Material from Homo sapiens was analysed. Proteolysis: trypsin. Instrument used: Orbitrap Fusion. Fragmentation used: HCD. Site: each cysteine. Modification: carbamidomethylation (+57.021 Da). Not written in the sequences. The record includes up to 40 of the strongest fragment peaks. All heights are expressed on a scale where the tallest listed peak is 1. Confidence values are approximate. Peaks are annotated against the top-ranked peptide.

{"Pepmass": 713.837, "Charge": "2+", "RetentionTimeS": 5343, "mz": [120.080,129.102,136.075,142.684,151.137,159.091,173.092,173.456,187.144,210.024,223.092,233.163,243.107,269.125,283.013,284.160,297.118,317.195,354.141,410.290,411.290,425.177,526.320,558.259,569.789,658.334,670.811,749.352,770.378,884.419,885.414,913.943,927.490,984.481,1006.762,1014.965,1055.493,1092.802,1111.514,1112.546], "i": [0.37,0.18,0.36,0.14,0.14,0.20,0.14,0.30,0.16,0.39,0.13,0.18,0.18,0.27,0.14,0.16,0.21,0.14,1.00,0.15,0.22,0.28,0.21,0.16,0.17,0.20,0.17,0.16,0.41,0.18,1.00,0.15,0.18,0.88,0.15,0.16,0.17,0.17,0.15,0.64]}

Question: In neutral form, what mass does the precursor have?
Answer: 1425.659 Da, from (m/z − 1.00728) × 2.

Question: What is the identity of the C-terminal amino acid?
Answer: Lysine, K.

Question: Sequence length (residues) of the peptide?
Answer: Its length is 14 residues.

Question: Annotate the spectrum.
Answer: 151.137 = y1 +K[+4.0251] | 411.290 = y3 +FI | 526.320 = y4 +D | 770.378 = y6 +ED | 885.414 = y7 +D | 984.481 = y8 +V | 1112.546 = y10 +GA | 297.118 = b4-H2O | 354.141 = b5-H2O | 425.177 = b6-H2O | 243.107 = internal-GGAG | 120.080 = immonium F

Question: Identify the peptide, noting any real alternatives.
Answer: EGGAGAVDEDDFIK[+4.0251] (confidence 0.99)

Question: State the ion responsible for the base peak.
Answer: The peak at m/z 354.141 is the ion b5-H2O, which here means the first 5 residues (EGGAG), charge 1+ after loss of water.